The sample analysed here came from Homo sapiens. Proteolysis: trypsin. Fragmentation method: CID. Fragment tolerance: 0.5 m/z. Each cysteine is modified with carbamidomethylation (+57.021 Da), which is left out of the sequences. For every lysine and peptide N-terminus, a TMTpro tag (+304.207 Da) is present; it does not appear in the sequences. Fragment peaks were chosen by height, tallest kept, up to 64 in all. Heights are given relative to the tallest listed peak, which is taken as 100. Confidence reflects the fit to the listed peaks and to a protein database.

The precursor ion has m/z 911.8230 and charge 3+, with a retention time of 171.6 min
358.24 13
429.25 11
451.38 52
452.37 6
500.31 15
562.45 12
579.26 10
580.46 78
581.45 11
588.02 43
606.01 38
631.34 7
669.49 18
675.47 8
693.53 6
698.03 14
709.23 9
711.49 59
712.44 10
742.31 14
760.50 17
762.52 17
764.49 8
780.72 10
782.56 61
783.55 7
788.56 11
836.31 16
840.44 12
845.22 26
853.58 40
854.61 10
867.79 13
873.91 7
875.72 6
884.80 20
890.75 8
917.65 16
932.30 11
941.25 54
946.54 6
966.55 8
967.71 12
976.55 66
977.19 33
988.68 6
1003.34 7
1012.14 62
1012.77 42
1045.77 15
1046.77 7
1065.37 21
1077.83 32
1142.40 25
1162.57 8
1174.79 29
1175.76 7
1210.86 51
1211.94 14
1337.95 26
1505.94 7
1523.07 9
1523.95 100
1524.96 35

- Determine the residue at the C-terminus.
  K = lysine.

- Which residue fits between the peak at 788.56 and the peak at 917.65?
  Difference 129.09, in line with glutamate (E) (residue mass 129.04).

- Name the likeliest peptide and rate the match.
  LQELEQEYGEPFLAAMEK
Posterior probability: 99%

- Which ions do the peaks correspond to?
  m/z 451.38: y1
m/z 452.37: y1+i
m/z 562.45: y2-H2O
m/z 580.46: y2
m/z 581.45: y2+i
m/z 588.02: b7^2
m/z 606.01: y8^2
m/z 669.49: b8^2
m/z 675.47: b3
m/z 693.53: y3-H2O
m/z 698.03: b9^2
m/z 711.49: y3
m/z 712.44: y3+i
m/z 762.52: b10^2
m/z 764.49: y4-H2O
m/z 780.72: y11^2
m/z 782.56: y4
m/z 783.55: y4+i
m/z 788.56: b4
m/z 845.22: y12^2
m/z 853.58: y5
m/z 854.61: y5+i
m/z 875.72: b12-H2O^2
m/z 884.80: b12^2
m/z 917.65: b5
m/z 932.30: b13-H2O^2
m/z 941.25: b13^2
m/z 966.55: y6
m/z 967.71: b14-H2O^2
m/z 976.55: b14^2
m/z 1003.34: b15-H2O^2
m/z 1012.14: b15^2
m/z 1045.77: b6
m/z 1046.77: b6+i
m/z 1077.83: b16^2
m/z 1142.40: b17^2
m/z 1174.79: b7
m/z 1175.76: b7+i
m/z 1210.86: y8
m/z 1211.94: y8+i
m/z 1505.94: b10-H2O
m/z 1523.95: b10
m/z 1524.96: b10+i

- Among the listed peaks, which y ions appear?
  y1, y2, y3, y4, y5, y6, y8, y11 and y12.

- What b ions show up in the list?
  b3, b4, b5, b6, b7, b8, b9, b10, b12, b13, b14, b15, b16 and b17.